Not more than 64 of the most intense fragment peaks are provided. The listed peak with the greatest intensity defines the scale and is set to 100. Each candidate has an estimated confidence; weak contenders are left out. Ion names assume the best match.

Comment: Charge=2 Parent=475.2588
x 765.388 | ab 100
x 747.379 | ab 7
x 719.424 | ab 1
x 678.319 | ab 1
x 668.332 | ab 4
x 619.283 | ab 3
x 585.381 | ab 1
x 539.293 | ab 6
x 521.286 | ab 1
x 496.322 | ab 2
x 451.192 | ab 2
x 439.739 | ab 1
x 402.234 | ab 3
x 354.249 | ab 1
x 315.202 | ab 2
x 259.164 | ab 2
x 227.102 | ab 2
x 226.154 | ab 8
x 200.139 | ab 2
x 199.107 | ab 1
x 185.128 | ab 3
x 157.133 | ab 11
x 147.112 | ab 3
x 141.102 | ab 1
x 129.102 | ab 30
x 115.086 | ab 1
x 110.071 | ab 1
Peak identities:
y1	147.112
y3	315.202
y4	402.234
y5	539.293
y6	668.332
y7	765.388
y8++	439.739
b2	185.128
y1-H2O	129.102
y2-H2O	200.139
y5-H2O	521.286
y7-H2O	747.379
a2	157.133
internal PE-CO	199.107
internal PE	227.102
internal PEHS	451.192
internal PEHSPA	619.283
immonium H	110.071
Candidates, best first:
- ALPEHSPAK 0.99
Mods: none
Calculated mass: 948.5029 Da
Error: +0.2 ppm
Share of listed intensity explained: 91%
Cleavages seen: 7 of 8
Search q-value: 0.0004
Protein match: MAPK-interacting and spindle-stabilizing protein-like (MAPK1IP1L, Q8NDC0)
Position in protein: 10-18
Precursor neutral mass: 948.503 Da
Order not fixed by the main ion series: P7-A8

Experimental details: The sample originates from Homo sapiens. Enzyme: none (no digestion step). Tandem mass spectra were obtained on Orbitrap Fusion Lumos.